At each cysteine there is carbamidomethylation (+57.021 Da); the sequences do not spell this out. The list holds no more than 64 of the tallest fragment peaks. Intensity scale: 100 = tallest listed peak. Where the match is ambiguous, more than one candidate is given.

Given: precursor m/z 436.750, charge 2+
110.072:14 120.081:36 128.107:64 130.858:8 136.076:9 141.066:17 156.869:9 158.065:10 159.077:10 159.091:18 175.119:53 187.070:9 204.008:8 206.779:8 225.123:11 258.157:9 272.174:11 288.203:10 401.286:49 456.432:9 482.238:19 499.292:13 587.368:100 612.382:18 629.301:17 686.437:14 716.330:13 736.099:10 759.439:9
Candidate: ADVWLIR
Match probability: 0.90
Molecular formula: C41H65N11O10 | Monoisotopic mass: 871.4916 Da | Bond coverage: 5 of 6 | Taxon: Homo sapiens | Neutral mass: 871.485 Da
Ion assignments: 159.08 a(2), 159.09 W immonium, 175.12 y(1), 187.07 b(2), 288.20 y(2), 401.29 y(3), 587.37 y(4), 686.44 y(5)

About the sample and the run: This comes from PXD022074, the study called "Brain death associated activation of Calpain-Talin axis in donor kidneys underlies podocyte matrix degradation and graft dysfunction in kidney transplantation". Organism of origin: Homo sapiens. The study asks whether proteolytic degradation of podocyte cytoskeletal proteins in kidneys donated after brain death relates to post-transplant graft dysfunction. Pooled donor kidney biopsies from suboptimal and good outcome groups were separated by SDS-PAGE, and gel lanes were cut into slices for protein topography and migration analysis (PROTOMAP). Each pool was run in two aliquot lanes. enzyme=trypsin. Instrument for these spectra: Q Exactive HF.